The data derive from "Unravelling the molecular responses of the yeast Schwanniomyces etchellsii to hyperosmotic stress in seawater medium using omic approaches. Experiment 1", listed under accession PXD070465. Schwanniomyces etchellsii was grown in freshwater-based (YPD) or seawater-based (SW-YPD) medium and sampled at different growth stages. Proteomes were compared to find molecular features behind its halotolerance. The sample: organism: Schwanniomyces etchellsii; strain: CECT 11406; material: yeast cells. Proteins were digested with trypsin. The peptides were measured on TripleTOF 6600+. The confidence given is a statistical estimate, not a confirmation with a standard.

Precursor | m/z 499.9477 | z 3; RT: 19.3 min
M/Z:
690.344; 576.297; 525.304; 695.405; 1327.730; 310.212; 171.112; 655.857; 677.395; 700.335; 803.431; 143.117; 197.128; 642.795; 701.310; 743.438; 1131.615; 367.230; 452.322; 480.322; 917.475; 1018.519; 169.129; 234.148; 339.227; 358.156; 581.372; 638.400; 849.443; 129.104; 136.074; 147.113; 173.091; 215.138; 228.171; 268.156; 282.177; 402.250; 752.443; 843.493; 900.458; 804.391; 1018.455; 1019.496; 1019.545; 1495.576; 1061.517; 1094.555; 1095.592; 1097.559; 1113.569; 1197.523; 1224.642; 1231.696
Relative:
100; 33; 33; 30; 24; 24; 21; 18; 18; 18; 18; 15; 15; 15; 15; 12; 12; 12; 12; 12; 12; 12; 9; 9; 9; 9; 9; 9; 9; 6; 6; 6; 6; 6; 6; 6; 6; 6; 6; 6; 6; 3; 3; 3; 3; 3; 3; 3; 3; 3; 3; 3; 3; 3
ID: VAPVLTNINNEVSK
Confidence in the match: 0.99
Mods: none
Molecular formula: C65H112N18O22
Calculated mass: 1496.8199 Da
Precursor mass error: +0.9 ppm
Share of listed intensity explained: 72%
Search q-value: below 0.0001
Order not fixed by the main ion series: V1-A2, P3-V4, N10-V12
Assigned peaks: 129.104 = y1-18; 143.117 = a2; 147.113 = y1; 171.112 = b2; 197.128 = int PV; 215.138 = int LT; 234.148 = y2; 310.212 = int PVL; 367.230 = b4; 452.322 = a5; 480.322 = b5; 525.304 = int PVLTN; 576.297 = y5; 581.372 = b6; 655.857 = y12-17^2+; 677.395 = b7-18; 690.344 = y6; 695.405 = b7; 803.431 = y7; 900.458 = y8-17; 917.475 = y8; 1018.519 = y9; 1019.545 = b10-17; 1113.569 = y10-18; 1131.615 = y10; 1327.730 = y12